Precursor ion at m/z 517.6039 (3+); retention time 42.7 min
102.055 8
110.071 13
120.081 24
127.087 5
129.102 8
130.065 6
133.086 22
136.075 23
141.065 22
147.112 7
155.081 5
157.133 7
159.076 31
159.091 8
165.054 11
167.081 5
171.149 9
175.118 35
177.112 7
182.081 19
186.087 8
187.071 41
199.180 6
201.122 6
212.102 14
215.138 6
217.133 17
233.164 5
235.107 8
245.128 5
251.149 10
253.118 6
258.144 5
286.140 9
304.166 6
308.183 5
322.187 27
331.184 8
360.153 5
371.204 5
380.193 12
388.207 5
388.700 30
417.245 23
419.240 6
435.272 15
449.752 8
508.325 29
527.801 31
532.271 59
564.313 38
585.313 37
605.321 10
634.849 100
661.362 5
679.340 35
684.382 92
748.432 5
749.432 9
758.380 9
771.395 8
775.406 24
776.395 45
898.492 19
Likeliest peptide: AIHLEPNPFDIER
Assignment confidence: 0.99
Mods: none | Calculated monoisotopic mass: 1549.7889 Da | Mass error: +0.6 ppm | Matched intensity: 38% | Bond coverage: 9 of 12 | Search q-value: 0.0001 | Neutral mass: 1549.790 Da | Residues whose order the peaks leave open: A1-H3, I11-E12
Fragment annotation: 102.055: imm E, 110.071: imm H, 120.081: imm F, 157.133: a2, 175.118: y1, 322.187: b3, 331.184: b6²⁺, 360.153: int(PFD), 380.193: int(HLE), 388.207: b7²⁺, 388.700: y6²⁺, 417.245: y3, 435.272: b4, 532.271: y4, 564.313: b5, 661.362: b6, 679.340: y5, 758.380: b7-NH3, 775.406: b7, 776.395: y6

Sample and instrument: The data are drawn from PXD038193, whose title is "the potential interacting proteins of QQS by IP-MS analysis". Organism of origin: Arabidopsis thaliana. Experimental condition: material: anthers; time: flower stage 12-15; genotype: wild type; extract: anti-FLAG immunoprecipitation. Protein cleavage by trypsin. These are HCD spectra acquired on LTQ.